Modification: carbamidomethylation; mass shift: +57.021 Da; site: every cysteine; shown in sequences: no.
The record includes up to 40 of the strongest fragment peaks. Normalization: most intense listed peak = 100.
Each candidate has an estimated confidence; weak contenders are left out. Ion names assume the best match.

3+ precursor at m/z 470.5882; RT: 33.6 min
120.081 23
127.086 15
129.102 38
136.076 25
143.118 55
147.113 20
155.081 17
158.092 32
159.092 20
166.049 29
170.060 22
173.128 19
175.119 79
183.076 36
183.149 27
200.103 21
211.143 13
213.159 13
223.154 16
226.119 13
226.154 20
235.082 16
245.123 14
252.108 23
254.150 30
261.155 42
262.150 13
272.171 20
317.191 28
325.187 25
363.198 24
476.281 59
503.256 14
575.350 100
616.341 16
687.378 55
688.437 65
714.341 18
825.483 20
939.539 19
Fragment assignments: 175.119 is y1 +R, 262.150 is y2 +S, 363.198 is y3 +T, 476.281 is y4 +L, 575.350 is y5 +V, 688.437 is y6 +L, 939.539 is y8 +NH, 200.103 is b2 +AQ, 158.092 is y1-NH3, 245.123 is y2-NH3, 183.076 is b2-NH3, 213.159 is internal LV, 252.108 is internal NH
Peptide: AQDGVNHLVLTSR
Confidence: almost certain, 99%
PTMs: none
Formula: C59H100N20O20
Theoretical neutral mass: 1408.7423 Da
Matched intensity: 43%
Bonds covered: 8 of 12
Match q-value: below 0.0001
Neutral mass: 1408.743 Da

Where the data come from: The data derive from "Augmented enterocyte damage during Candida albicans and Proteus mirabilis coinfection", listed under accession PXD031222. Organisms in this study: Candida albicans and Proteus mirabilis HI4320. The study asks why coinfection of enterocytes with Candida albicans and Proteus mirabilis causes more host cell damage than either microbe alone. For proteomics, P. mirabilis was grown in plain cell culture medium (KBM) or in Candida-conditioned KBM (CCM) for 5 h. Bacterial pellets (proteome) and supernatants (secretome) were analysed to compare hemolysin HpmA abundance. Conditions of this sample: strain: HI4320; medium: KBM cell culture medium; treatment: none (unconditioned medium); time: 5 h. Proteolysis was carried out with trypsin. Data were collected on Q Exactive HF.